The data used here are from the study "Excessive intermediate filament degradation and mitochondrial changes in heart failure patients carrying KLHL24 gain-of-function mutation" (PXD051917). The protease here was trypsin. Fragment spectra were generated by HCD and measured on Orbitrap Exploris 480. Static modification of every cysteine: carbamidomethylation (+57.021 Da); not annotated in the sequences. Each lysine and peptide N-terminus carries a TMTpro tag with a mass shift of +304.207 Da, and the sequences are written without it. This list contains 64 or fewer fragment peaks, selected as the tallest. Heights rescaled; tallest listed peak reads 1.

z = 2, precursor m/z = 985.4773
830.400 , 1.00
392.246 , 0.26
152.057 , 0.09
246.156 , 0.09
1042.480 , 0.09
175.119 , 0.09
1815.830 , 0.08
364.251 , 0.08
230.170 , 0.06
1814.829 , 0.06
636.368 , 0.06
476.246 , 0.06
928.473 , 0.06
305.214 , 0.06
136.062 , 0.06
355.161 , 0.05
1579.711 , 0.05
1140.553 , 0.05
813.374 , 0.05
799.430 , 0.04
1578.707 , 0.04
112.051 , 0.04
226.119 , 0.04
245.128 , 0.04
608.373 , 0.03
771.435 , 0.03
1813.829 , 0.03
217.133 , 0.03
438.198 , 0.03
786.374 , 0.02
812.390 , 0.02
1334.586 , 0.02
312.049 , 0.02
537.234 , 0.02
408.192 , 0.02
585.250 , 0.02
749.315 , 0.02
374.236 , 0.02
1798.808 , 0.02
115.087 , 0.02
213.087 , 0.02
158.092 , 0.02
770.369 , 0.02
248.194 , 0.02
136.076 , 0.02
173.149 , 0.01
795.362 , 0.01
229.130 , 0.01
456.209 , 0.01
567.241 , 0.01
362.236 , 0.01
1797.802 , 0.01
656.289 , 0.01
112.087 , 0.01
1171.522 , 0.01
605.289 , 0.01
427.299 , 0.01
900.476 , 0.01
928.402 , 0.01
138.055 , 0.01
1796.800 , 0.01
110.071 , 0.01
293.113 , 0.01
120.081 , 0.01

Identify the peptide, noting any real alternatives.
1. SPFYEPDPQETEAR - 0.99

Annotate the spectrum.
y1 175.119
y2 246.156
y4 476.246
y5 605.289
y7 830.400
y9 1042.480
y10 1171.522
y11 1334.586
y13 1578.707
b1 392.246
b3 636.368
b4 799.430
b5 928.473
b7 1140.553
y1-NH3 158.092
y2-NH3 229.130
y7-H2O 812.390
y7-NH3 813.374
y8-NH3 928.402
a1 364.251
a3 608.373
a4 771.435
a5 900.476
internal PD 213.087
internal PF-CO 217.133
internal PQ 226.119
internal PF 245.128
internal YE 293.113
internal PQE 355.161
internal PFY 408.192
internal PDPQ 438.198
internal PQET 456.209
internal PFYE 537.234
internal PDPQE 567.241
internal PQETE 585.250
internal PQETEA 656.289
internal PFYEPD 749.315
imm R-NH3 112.087
imm F 120.081
imm Y 136.076
tag ion 305.214
y13 13C 1579.711

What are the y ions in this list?
y1, y2, y4, y5, y7, y9, y10, y11 and y13.

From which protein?
Striated muscle preferentially expressed protein kinase (SPEG, Q15772), residues 3159 to 3172.

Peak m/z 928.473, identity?
The signal at m/z 928.473 is annotated b5: the first 5 residues (SPFYE), charge 1+.